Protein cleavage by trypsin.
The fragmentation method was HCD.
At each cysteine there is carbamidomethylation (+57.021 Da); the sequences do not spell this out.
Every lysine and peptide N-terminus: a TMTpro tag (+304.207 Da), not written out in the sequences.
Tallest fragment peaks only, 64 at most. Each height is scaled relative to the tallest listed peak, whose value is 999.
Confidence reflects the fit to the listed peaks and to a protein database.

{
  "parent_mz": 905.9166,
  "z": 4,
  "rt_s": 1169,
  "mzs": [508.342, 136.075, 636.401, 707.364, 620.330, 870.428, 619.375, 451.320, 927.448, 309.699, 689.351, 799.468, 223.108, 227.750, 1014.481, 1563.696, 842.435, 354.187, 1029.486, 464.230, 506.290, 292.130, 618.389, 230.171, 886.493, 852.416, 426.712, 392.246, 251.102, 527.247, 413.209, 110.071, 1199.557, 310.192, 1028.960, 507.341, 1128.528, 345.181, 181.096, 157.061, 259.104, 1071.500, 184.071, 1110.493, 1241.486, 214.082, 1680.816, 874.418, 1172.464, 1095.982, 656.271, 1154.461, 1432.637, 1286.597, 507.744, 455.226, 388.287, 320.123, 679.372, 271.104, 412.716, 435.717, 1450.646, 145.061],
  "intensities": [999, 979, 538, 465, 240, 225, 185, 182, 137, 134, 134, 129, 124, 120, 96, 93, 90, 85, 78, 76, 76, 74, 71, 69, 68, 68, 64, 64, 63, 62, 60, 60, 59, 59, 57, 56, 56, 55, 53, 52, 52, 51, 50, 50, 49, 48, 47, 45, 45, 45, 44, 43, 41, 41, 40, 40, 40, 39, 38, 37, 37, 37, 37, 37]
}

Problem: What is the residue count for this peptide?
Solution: Residues: 34.

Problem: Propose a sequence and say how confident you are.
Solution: SGGNSYGSGGASYNPGSHGGYGGGSGGGSSYQGK - 99%

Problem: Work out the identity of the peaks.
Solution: 451.32: y1, 508.34: y2, 636.40: y3, 799.47: y4, 886.49: y5, 1029.49: y20++, 392.25: b1, 506.29: b3, 620.33: b4, 707.36: b5, 870.43: b6, 927.45: b7, 1014.48: b8, 1071.50: b9, 1128.53: b10, 1199.56: b11, 1286.60: b12, 1563.70: b14, 618.39: y3-H2O, 619.38: y3-NH3, 310.19: y3-NH3++, 689.35: b5-H2O, 852.42: b6-H2O, 1432.64: b13-NH3, 679.37: a5, 842.44: a6, 145.06: GS internal, 223.11: SY-CO internal, 251.10: SY internal, 259.10: GNS internal, 292.13: YQ internal, 110.07: imm. H, 136.08: imm. Y

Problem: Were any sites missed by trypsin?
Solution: No, none.

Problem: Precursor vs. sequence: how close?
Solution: Calculated m/z 905.9184 implies an error of -2.0 ppm.

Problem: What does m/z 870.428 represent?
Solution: That's b6 at m/z 870.428, in other words the first 6 residues (SGGNSY), charge 1+.

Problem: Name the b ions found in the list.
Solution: b1, b3, b4, b5, b6, b7, b8, b9, b10, b11, b12 and b14.